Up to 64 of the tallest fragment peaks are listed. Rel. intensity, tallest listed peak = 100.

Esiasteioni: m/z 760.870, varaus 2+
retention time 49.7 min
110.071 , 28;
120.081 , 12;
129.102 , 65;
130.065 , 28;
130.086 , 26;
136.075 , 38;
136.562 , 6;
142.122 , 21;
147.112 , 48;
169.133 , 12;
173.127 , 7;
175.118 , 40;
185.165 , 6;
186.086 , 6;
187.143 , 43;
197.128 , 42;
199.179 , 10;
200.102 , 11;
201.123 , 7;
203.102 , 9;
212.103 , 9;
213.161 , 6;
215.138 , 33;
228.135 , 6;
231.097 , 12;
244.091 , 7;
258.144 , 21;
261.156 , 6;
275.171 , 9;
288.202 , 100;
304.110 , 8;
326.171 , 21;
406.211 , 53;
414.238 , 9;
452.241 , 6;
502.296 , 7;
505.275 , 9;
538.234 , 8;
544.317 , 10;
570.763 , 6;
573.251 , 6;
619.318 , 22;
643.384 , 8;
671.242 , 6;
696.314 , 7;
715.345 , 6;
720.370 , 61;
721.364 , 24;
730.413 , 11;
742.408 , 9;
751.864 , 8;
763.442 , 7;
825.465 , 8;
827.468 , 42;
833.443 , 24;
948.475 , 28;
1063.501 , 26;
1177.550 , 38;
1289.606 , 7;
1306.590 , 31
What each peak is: 129.102: y1-H2O | 130.086: y1-NH3 | 147.112: y1 | 187.143: a2 | 197.128: b2-H2O | 203.102: TE-CO internal | 215.138: b2 | 231.097: TE internal | 244.091: EN internal | 258.144: y2-NH3 | 275.171: y2 | 326.171: b3-H2O | 406.211: y3 | 505.275: y4 | 573.251: b5 | 619.318: y5 | 671.242: b6-NH3 | 720.370: y6 | 751.864: parent-H2O^2 | 833.443: y7 | 948.475: y8 | 1063.501: y9 | 1177.550: y10 | 1306.590: y11
ID: LTENDDLTNVMQK [0.99]
PTMs: none
Chemical formula: C62H105N17O25S
Theoretical neutral mass: 1519.7188 Da
Observed mass: 1519.725 Da
Order taken from the database: L1-T2

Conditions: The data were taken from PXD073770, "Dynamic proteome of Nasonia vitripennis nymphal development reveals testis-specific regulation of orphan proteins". Organism(s): Nasonia vitripennis. Digestion protease: trypsin. Tandem mass spectra were obtained on Q Exactive HF.